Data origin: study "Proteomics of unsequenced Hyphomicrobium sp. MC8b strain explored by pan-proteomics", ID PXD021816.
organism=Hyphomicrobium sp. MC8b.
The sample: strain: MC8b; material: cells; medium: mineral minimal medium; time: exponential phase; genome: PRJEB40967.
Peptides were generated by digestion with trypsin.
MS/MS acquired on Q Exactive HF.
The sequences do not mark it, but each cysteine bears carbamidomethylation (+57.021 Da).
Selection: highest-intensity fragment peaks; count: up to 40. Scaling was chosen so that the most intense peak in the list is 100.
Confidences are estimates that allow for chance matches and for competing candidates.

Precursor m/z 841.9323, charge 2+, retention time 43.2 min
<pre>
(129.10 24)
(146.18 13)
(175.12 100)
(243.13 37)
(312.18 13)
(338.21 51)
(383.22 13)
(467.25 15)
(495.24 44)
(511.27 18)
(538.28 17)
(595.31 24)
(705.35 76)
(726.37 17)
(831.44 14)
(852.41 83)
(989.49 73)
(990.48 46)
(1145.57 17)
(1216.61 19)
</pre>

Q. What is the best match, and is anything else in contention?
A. [Gln->pyro-Glu]-QLLEAGVHFGHQAHR - firm, 99%

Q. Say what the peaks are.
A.
175.12,y1
852.41,y7
705.35,y6
989.49,y8
338.21,b3
495.24,y8^2
243.13,LE internal
595.31,b6
1216.61,y11
511.27,y4
1145.57,y10
538.28,b5
467.25,b4
831.44,b8
383.22,y3
312.18,y2

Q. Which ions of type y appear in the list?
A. y1, y2, y3, y4, y6, y7, y8, y10 and y11.

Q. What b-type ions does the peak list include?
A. b3, b4, b5, b6 and b8.

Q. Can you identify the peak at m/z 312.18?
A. The ion observed at m/z 312.18 is y2. It represents the last 2 residues (HR), charge 1+.